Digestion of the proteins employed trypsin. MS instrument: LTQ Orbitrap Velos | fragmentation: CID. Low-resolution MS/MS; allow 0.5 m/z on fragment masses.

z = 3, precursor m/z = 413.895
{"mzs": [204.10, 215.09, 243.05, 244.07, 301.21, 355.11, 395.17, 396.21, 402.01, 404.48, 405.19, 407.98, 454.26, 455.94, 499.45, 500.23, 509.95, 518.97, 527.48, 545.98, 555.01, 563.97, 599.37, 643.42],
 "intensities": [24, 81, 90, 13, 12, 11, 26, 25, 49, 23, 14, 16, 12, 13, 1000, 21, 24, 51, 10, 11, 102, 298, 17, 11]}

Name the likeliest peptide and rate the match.
LESRPPNIEGK (confidence 0.99)

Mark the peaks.
y9^2 at 499.45, y10^2 at 563.97, y10-H2O^2 at 555.01, b2 at 243.05, a2 at 215.09, b9^2 at 518.97, b9-H2O^2 at 509.95, y2 at 204.10